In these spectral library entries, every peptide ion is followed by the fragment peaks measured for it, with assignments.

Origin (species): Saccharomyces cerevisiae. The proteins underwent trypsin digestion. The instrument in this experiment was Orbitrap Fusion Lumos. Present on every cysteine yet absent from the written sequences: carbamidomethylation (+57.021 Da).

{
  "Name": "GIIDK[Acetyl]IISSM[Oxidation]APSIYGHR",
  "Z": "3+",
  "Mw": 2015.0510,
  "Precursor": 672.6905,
  "masses": [829.432, 399.224, 923.493, 900.469, 1221.568, 863.473, 286.140, 532.263, 629.373, 415.220, 836.462, 516.289, 611.288, 667.830, 240.159, 512.308, 175.119, 1334.651, 369.199, 239.114, 1157.569, 619.242, 732.379, 1134.536, 889.930, 867.440, 749.430, 488.319, 569.330, 389.251, 284.197, 776.441, 923.982, 866.938, 992.516, 1036.578, 567.772, 635.387, 1270.654, 717.422, 889.427, 724.372, 879.358, 456.246, 682.414, 781.408, 974.505, 809.424, 171.113, 645.347, 1047.504, 226.119, 887.473, 201.123, 178.272, 195.088, 983.506, 514.262, 178.277, 199.180, 981.524, 1070.537, 575.215, 256.202],
  "heights": [999, 518, 423, 348, 334, 282, 275, 271, 220, 208, 208, 195, 195, 191, 186, 173, 169, 161, 160, 155, 154, 150, 149, 148, 147, 143, 140, 138, 138, 126, 125, 121, 120, 117, 116, 112, 112, 112, 110, 110, 102, 94, 92, 90, 88, 87, 82, 79, 78, 77, 76, 73, 72, 72, 72, 68, 67, 67, 67, 66, 66, 65, 64, 62],
  "assignment": ["y7", "b4", "", "y8", "y11", "", "int(DK[Acetyl])", "y4", "", "y7++", "", "", "y11++", "y12++", "", "int(IIDK[Acetyl])", "y1", "y12", "y3", "", "y11-CH4SO", "", "y6", "y10", "", "y15++ 13C", "", "", "b5", "b7-H2O++", "b3", "", "", "y15++", "", "", "y10++", "", "y12-CH4SO", "", "", "y13++", "", "", "b6", "", "", "y14++", "b2", "y5", "y9", "", "", "int(IS)", "", "int(GH)", "y9-CH4SO", "", "", "", "", "y10-CH4SO", "", "a3"]
}
Reliability: strong, 90%

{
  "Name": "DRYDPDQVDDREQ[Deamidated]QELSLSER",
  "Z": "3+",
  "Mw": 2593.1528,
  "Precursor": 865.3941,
  "masses": [1022.978, 550.226, 745.861, 1104.459, 916.938, 827.052, 1022.483, 762.306, 745.367, 688.347, 175.119, 255.109, 435.199, 859.391, 687.853, 704.394, 1219.487, 961.496, 916.443, 907.931, 1162.023, 591.310, 826.722, 1186.647, 989.433, 272.135, 833.437, 178.276, 890.365, 945.894, 1013.975, 478.241, 1080.491, 1090.540, 533.199, 1210.533, 374.167, 213.087, 817.341, 1045.953, 275.081, 1219.584, 391.194, 418.172, 737.351, 852.907, 1455.750, 647.279, 813.447, 1196.535, 504.278, 974.454, 736.856, 944.467, 587.278, 341.146, 855.391, 945.400, 851.718, 1002.441, 1088.497, 1461.722, 1013.477, 821.047],
  "heights": [999, 876, 635, 340, 334, 320, 275, 272, 259, 246, 203, 147, 134, 119, 113, 109, 105, 99, 99, 97, 92, 89, 83, 80, 77, 73, 73, 72, 71, 70, 60, 54, 50, 49, 48, 46, 45, 41, 41, 39, 39, 38, 37, 37, 36, 35, 34, 33, 33, 31, 30, 30, 29, 29, 28, 28, 27, 27, 27, 27, 26, 26, 25, 25],
  "assignment": ["y17++", "b4", "y12++", "b9", "y15++", "y20+++", "", "b6", "", "y11++", "y1", "b2-NH3", "b3", "precursor-H2O+++", "", "y6", "b10", "y8", "", "y15-H2O++", "y19++", "y5", "", "", "b8", "b2", "y7", "", "b7", "b15++", "y17-H2O++", "", "y18++", "y9", "b4-NH3", "b20++", "y3-NH3", "int(DP)", "b13++", "b17++", "", "y10", "y3", "b3-NH3", "y12-NH3++", "y14++", "", "b5", "", "", "y4", "y16++", "y12-H2O++", "y8-NH3", "", "int(PDQ)", "", "", "", "b16++", "", "", "", ""]
}
Reliability: very strong, 99%

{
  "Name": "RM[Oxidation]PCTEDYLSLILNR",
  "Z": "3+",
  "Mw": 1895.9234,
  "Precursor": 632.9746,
  "masses": [515.330, 715.445, 402.246, 1069.384, 628.413, 750.242, 1251.489, 292.154, 289.162, 178.273, 1051.374, 173.128, 1182.468, 626.248, 1269.498, 828.529, 175.119, 201.123, 1005.385, 635.254, 449.203, 199.180, 274.144, 535.196, 732.232, 488.181, 603.208, 617.243, 635.216, 809.378, 512.193, 498.304, 1364.573, 258.168, 272.135, 697.435, 564.230, 526.191, 178.278, 578.279, 1233.478, 227.175, 1118.470, 1041.388, 405.125, 627.304, 621.299, 385.219, 1382.581, 686.246, 314.711, 605.971, 506.173, 242.150, 585.198, 286.139, 334.176, 668.793, 1035.433, 977.391, 1187.494, 502.254, 314.207, 987.377],
  "heights": [999, 964, 706, 535, 526, 468, 317, 307, 232, 146, 122, 119, 115, 114, 107, 104, 98, 82, 74, 70, 65, 63, 61, 60, 59, 58, 56, 55, 54, 48, 46, 46, 44, 43, 42, 42, 41, 38, 38, 35, 35, 33, 33, 33, 31, 30, 30, 30, 30, 28, 26, 26, 26, 26, 25, 25, 25, 24, 23, 23, 22, 22, 22, 22],
  "assignment": ["y4", "y6", "y3", "", "y5", "", "", "", "y2", "", "", "int(LS-CO)", "", "", "", "y7", "y1", "int(LS)", "", "", "", "int(LI-CO)", "", "", "", "int(PCTE)", "int(PCTED)", "", "", "", "", "y4-NH3", "", "y4++", "y2-NH3", "y6-H2O", "", "", "", "", "", "int(LI)", "", "", "int(M[Oxidation]PC)", "precursor-NH3+++", "", "y3-NH3", "", "", "y5++", "", "int(M[Oxidation]PCT)", "", "", "", "", "", "", "", "", "", "int(LSL)", ""]
}
Reliability: strong, 85%
Could also be: RMP[Oxidation]CTEDYLSLILNR [very weak, 5%]